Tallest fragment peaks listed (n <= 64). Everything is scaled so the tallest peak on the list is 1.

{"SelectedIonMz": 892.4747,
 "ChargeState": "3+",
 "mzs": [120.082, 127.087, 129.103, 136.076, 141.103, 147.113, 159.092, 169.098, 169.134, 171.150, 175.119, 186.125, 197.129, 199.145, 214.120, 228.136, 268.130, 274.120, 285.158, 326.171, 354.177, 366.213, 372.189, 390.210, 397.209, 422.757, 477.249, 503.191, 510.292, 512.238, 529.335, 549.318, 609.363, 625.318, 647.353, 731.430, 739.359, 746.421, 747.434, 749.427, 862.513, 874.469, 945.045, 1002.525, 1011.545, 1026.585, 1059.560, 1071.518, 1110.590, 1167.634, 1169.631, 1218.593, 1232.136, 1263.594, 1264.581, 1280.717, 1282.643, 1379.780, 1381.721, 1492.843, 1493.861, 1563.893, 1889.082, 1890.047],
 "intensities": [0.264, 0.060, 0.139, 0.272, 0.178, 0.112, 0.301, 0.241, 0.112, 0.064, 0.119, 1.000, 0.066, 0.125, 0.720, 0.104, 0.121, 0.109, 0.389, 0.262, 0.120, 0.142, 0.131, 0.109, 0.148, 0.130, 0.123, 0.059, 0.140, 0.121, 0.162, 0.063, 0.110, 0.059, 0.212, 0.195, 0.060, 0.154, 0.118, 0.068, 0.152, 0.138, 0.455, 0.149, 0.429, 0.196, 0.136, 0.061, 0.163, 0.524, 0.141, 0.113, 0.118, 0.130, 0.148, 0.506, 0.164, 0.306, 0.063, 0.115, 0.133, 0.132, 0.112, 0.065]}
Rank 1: NVASWNDPLDALVLGVHQVGLSGWK (0.99)
Modifications: none; Precursor error: +5.8 ppm; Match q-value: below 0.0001; Measured neutral mass: 2674.402 Da
Labelled peaks: 129.103 y1-H2O; 147.113 y1; 159.092 Imm-W; 186.125 a2; 214.120 b2; 228.136 QV internal; 268.130 b3-NH3; 274.120 SW internal; 285.158 b3; 326.171 DPL internal; 354.177 b4-H2O; 372.189 b4; 390.210 y3; 397.209 PLDA internal; 477.249 y4; 503.191 SWND internal; 510.292 PLDAL internal; 609.363 PLDALV internal; 647.353 y6; 746.421 y7; 874.469 y8; 945.045 y18^2; 1011.545 y9; 1059.560 y20^2; 1110.590 y10; 1167.634 y11; 1280.717 y12; 1379.780 y13; 1492.843 y14; 1563.893 y15; 1889.082 y18

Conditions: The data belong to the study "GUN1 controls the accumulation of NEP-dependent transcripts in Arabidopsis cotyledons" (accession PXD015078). Biological source: Arabidopsis thaliana. Sample details: strain: Col-0; genotype: wild type; material: seedlings (cotyledons); treatment: none (no lincomycin); time: 6 days after sowing; extract: soluble protein fraction. The protein sample was treated with trypsin for digestion. Spectra from Q Exactive.